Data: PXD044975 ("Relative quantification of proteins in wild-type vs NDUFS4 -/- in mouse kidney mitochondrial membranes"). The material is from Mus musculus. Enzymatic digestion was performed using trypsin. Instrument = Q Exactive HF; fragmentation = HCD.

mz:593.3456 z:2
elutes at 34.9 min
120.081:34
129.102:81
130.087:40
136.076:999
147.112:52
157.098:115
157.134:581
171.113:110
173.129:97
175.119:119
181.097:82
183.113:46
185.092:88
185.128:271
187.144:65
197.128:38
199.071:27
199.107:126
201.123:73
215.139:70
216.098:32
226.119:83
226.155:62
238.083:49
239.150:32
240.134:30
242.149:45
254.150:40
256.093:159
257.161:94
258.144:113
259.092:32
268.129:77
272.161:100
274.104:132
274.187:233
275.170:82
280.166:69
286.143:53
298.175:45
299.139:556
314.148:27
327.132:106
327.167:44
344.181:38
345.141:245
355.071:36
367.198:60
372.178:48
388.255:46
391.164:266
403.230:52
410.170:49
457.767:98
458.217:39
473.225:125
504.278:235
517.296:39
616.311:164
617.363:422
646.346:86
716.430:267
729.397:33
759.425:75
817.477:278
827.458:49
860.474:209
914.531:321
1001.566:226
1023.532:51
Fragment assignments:
mz,ion
175.119,y1 +R
274.187,y2 +V
403.230,y3 +E
504.278,y4 +T
617.363,y5 +I
716.430,y6 +V
817.477,y7 +T
914.531,y8 +P
457.767,y8 2+
1001.566,y9 +S
185.128,b2 +AI
272.161,b3 +S
257.161,y2-NH3
254.150,b3-H2O
157.134,a2
280.166,int. ISP-H2O
298.175,int. ISP
344.181,int. ITE
Top candidate: AISPTVITEVR 0.99
PTMs: none | Molecular formula: C52H92N14O17 | Calculated mass: 1184.6765 Da | Explained intensity: 39% | Bonds covered: 9 of 10 | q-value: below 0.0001 | Protein: Peroxisomal bifunctional enzyme (Ehhadh, Q9DBM2) | Species: Mus musculus | Cleavage: one end was not made by the enzyme | Stretches of unproven order: A1-I2